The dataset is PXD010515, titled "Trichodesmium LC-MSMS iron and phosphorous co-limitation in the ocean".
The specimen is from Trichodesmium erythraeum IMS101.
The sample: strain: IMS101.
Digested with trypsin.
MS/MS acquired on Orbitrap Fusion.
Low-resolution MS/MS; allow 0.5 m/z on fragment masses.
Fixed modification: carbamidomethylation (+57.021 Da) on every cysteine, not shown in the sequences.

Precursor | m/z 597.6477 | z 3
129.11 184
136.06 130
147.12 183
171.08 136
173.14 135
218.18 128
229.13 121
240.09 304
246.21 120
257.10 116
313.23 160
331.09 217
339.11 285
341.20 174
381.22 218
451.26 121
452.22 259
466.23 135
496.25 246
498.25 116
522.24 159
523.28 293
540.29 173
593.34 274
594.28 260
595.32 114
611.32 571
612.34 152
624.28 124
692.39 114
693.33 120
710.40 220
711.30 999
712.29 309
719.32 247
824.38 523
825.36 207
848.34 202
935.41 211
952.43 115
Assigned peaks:
147.12	y1 +K
218.18	y2 +A
381.22	y3 +Y
496.25	y4 +D
624.28	y5 +Q
711.30	y6 +S
824.38	y7 +L
952.43	y8 +Q
257.10	b2 +QQ
540.29	b5 +VLA
611.32	b6 +A
710.40	b7 +V
935.41	y8-NH3
240.09	b2-NH3
339.11	b3-NH3
451.26	b4-H2O
452.22	b4-NH3
522.24	b5-H2O
523.28	b5-NH3
593.34	b6-H2O
692.39	b7-H2O
229.13	a2
129.11	y1-H2O or b2++
693.33	y6-H2O or b7-NH3
136.06	immonium Y
612.34	b6 M+1
712.29	y6 M+1
825.36	y7 M+1
Best hit: QQVLAAVEQLSQDYAK (confidence 99%)
Calculated monoisotopic mass: 1789.9210 Da | Error: +0.1 ppm | Share of listed intensity explained: 77% | Bond coverage: 12 of 15 | Protein: Glycoside hydrolase, family 57 (Tery_2345, Q112K9) | Observed mass: 1789.921 Da